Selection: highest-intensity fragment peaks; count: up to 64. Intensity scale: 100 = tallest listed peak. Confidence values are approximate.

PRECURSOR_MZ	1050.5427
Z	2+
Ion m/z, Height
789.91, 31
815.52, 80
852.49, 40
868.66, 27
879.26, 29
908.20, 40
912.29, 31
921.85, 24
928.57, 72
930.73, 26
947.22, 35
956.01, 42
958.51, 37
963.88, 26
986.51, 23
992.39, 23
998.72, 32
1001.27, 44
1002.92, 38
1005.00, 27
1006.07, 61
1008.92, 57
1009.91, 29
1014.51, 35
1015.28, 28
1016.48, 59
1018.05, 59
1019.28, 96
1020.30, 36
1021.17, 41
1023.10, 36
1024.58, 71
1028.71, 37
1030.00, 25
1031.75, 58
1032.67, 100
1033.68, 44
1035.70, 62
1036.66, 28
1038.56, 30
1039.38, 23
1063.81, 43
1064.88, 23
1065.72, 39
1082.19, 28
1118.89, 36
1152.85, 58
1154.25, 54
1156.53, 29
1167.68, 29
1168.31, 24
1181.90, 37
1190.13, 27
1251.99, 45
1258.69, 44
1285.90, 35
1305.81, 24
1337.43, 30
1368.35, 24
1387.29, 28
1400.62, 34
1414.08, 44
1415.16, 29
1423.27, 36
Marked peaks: 815.52 = y7; 908.20 = y16^2; 928.57 = y8; 930.73 = b9-H2O; 1035.70 = b10; 1036.66 = b10 M+1; 1065.72 = y9; 1152.85 = y10; 1251.99 = y11; 1285.90 = b12
Sequences that fit:
- GLDADTLYVSHIQVNQAQK (good)
Molecular formula: C91H146N26O31 | Calculated mass: 2099.0647 Da | Precursor mass error: +2.9 ppm | Matched intensity: 19% | Bonds covered: 6 of 18 | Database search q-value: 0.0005 | Precursor neutral mass: 2099.071 Da | Stretches of unproven order: G1-D3, A4-Y8, Q13-K19

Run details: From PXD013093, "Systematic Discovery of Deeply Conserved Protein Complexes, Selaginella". The biological material was derived from Selaginella moellendorffii. Native extract in Tris/NaCl/NP40 buffer; SEC or triple-column ion exchange (PolyWax, PolyWax, PolyCAT) HPLC fractionation; SP3 or ultrafiltration buffer exchange, reduction/alkylation, trypsin digest, C18 desalting; 75 min data-dependent LC-MS/MS on Orbitrap Fusion/Lumos. Sample conditions: run type: fraction series; material: green tissue; extract: native protein extract, size exclusion chromatography; fraction: SEC fraction 06. Digestion protease: trypsin. The measurements were made on Orbitrap Fusion Lumos. Fragment tolerance: 0.5 m/z.